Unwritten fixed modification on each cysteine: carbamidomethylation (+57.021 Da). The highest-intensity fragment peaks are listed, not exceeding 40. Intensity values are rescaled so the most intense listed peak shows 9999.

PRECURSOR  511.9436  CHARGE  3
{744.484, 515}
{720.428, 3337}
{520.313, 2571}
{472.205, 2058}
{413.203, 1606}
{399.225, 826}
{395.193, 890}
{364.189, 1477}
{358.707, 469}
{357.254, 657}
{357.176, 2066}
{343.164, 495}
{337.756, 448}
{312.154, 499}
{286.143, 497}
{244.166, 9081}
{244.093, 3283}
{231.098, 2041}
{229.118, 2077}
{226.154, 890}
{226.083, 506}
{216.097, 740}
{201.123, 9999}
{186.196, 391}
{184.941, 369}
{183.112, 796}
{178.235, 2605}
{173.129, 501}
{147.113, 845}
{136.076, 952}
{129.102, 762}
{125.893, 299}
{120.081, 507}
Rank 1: DINELTQSIYIPK, high, 99%
PTMs: none
Chemical formula: C69H112N16O23
Theoretical neutral mass: 1532.8086 Da
Mass error: +0.2 ppm
Explained intensity: 76%
Bond coverage: 8 of 12
Annotated peaks:
mz,ion
129.10,y1-H2O
136.08,Y immonium
147.11,y1
201.12,a2
216.10,int QS
226.08,int NE-H2O
226.15,y2-H2O
229.12,b2
244.09,int NE
244.17,y2
343.16,b3
357.18,int INE
357.25,y3
364.19,int SIY
472.21,b4
520.31,y4
720.43,y6

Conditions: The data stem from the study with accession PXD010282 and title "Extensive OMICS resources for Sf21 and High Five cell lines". Species in the dataset: Spodoptera frugiperda and Trichoplusia ni. Experimental condition: strain: High Five; material: cells; extract: tryptic peptides, high pH reversed-phase prefractionated; method: MaxQuant Andromeda peak list, HCD FTMS. The protein sample was treated with trypsin for digestion. These are deconvoluted peaks, so an ion of higher charge, the precursor included, can appear at its 1+ m/z.